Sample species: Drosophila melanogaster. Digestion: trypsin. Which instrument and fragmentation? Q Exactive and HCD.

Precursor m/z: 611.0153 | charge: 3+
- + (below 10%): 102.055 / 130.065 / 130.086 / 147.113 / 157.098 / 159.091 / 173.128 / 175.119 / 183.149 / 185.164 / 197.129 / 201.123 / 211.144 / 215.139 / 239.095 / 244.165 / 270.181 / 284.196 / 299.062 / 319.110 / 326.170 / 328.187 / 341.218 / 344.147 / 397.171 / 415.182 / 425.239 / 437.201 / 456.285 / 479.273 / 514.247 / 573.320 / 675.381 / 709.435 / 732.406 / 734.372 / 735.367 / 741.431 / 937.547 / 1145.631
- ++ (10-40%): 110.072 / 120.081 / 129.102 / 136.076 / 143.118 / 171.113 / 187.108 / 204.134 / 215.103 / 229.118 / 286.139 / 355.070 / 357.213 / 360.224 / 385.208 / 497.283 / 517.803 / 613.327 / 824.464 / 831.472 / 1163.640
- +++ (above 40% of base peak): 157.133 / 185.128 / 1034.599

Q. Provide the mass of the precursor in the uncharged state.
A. The value is 1830.024 Da, the product of (m/z − 1.00728) and 3.

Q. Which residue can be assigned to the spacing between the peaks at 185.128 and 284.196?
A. The peaks are 99.068 apart, matching valine (V) with residue mass 99.068.

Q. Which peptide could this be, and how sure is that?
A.
  AIVGLDVEPLDVLHGVGK 0.99

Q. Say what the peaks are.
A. 102.055 is imm. E, 110.072 is imm. H, 129.102 is y1-H2O, 130.086 is y1-NH3, 143.118 is int(GL-CO), 147.113 is y1, 157.098 is int(VG), 157.133 is a2, 171.113 is int(GL), 183.149 is int(PL-CO), 185.128 is b2, 187.108 is y2-NH3, 201.123 is int(LD-CO), 204.134 is y2, 211.144 is int(PL), 215.103 is int(DV), 229.118 is int(LD), 270.181 is int(IVG), 284.196 is b3, 286.139 is int(GLD), 326.170 is int(VEP), 328.187 is int(LDV), 341.218 is b4, 344.147 is int(DVE), 360.224 is y4, 385.208 is int(VGLD), 425.239 is int(PLDV), 497.283 is y5, 517.803 is y10²⁺, 573.320 is y11-H2O²⁺, 675.381 is int(PLDVLH), 709.435 is y7, 824.464 is y8, 937.547 is y9, 1034.599 is y10, 1145.631 is y11-H2O, 1163.640 is y11